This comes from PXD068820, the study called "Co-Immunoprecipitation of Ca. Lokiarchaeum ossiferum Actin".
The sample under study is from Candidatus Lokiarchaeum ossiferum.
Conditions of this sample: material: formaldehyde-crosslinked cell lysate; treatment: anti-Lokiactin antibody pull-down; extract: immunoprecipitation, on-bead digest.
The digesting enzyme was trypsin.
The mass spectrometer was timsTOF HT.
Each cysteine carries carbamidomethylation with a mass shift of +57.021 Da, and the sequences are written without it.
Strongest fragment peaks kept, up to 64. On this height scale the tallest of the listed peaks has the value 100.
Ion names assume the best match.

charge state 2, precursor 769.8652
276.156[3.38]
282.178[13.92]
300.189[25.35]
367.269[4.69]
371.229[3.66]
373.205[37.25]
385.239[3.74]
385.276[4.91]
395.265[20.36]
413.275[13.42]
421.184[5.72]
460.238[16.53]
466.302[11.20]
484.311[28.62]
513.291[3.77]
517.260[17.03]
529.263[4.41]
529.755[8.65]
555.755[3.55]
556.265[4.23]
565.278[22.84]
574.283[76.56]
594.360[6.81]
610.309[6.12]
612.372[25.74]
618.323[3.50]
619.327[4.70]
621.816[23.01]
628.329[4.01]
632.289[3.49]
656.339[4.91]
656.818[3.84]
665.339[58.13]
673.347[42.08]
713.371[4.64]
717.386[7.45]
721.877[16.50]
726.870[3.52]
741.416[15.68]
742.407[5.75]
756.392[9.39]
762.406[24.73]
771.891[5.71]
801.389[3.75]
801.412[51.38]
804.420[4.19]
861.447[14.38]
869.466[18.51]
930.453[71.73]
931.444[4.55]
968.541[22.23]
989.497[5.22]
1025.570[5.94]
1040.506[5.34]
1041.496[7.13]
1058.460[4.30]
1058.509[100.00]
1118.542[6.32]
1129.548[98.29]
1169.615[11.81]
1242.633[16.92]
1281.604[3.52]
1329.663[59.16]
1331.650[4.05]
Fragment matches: 618.323 = y(5); 717.386 = y(6); 804.420 = y(7); 861.447 = y(8); 989.497 = y(9); 1118.542 = y(10); 1281.604 = y(11); 421.184 = b(3); 632.289 = y(11)-18(2+)
Suggested sequence: AWYEQGSVSEVQR (prob. 90%)
Calculated monoisotopic mass: 1537.7161 Da | Matched intensity: 5% | Bonds covered: 7 of 12 | Neutral mass: 1537.716 Da | Order not fixed by the main ion series: A1-W2, S9-R13